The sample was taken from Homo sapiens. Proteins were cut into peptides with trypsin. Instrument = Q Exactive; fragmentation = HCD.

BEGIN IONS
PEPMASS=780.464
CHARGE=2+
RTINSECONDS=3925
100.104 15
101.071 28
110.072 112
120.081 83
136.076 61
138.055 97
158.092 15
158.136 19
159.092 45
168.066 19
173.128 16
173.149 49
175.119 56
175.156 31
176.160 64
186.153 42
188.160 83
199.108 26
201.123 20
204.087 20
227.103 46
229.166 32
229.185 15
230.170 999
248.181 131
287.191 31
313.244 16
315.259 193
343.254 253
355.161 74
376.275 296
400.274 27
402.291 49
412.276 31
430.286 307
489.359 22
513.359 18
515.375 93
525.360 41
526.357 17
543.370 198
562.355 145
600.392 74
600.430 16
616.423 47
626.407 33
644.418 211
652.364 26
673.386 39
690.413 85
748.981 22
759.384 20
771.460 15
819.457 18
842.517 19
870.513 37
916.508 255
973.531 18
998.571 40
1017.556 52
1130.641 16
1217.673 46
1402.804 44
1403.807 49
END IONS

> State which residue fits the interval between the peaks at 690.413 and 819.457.
The spacing comes out at 129.044. That corresponds to glutamate (E), residue mass 129.043.

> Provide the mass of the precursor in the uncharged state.
It is 1558.913 Da, since (m/z − 1.00728) × 2 gives that value.

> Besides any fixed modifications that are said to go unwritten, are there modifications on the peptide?
Yes, namely a TMT 6/10/11-plex tag on the N-terminus and a TMT 6/10/11-plex tag on K9.

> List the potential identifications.
1. (+229.16)-LSLTPEQWK(+229.16)	99%

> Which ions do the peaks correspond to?
cleaved tag 230.17 | b2 430.29 | y1 376.28 | y5 916.51 | b1 343.25 | b4 644.42 | b3 543.37 | a1 315.26 | y2 562.36 | a3 515.38 | y3 690.41 | internal PEQ 355.16 | y6 1017.56 | a2 402.29 | a4 616.42 | y8 1217.67 | internal PE 227.10 | W immonium 159.09 | b3-H2O 525.36 | b7 998.57 | y3-NH3 673.39 | b6 870.51 | b4-H2O 626.41 | b2-H2O 412.28 | Q immonium 101.07 | internal TP 199.11 | internal SL 201.12 | a6 842.52 | y4 819.46 | y7 1130.64 | internal SL-CO 173.13 | precursor-H2O++ 771.46

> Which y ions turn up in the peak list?
y1, y2, y3, y4, y5, y6, y7 and y8.

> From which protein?
Immunoglobulin lambda-1 light chain (P0DOX8), residues 182 to 190; number of other genes with the same peptide: 6.